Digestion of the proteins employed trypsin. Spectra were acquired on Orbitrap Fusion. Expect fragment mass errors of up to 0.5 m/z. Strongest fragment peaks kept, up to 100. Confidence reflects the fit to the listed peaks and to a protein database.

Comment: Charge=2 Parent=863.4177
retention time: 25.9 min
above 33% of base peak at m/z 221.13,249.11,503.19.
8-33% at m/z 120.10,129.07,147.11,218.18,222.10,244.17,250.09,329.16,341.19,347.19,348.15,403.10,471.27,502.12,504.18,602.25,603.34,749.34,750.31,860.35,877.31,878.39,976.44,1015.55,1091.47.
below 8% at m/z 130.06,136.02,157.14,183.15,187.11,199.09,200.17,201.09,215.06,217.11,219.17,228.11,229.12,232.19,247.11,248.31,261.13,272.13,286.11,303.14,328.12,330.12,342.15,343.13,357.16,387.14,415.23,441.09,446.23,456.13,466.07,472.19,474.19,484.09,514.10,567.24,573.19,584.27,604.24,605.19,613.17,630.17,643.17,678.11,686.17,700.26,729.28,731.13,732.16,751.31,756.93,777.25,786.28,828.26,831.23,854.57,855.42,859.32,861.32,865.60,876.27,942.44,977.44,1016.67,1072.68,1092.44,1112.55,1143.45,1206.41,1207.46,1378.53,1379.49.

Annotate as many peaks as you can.
147.11 [y1]; 218.18 [y2]; 347.19 [y3]; 446.23 [y4]; 503.19 [y5]; 602.25 [y6]; 749.34 [y7]; 877.31 [y8]; 976.44 [y9]; 1091.47 [y10]; 1378.53 [y13]; 249.11 [b2]; 348.15 [b3]; 129.07 [y1-H2O]; 329.16 [y3-H2O]; 584.27 [y6-H2O]; 859.32 [y8-H2O]; 860.35 [y8-NH3]; 387.14 [b4-H2O]; 502.12 [b5-H2O]; 732.16 [b7-H2O]; 831.23 [b8-H2O]; 221.13 [a2]; 120.10 [imm F]; 504.18 [y5 13C]; 603.34 [y6 13C]; 861.32 [y8-NH3 13C]; 878.39 [y8 13C]; 1092.44 [y10 13C]

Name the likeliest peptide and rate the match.
TFVGDDDVQFVGVEAK (0.99)

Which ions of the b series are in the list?
b2 and b3.

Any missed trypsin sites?
It has none.

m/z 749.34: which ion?
The ion observed at m/z 749.34 is y7. It represents the last 7 residues (FVGVEAK), charge 1+.

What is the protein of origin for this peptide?
Protein suppressor of sable (su(sable), P22293, Drosophila melanogaster), residues 41 to 56.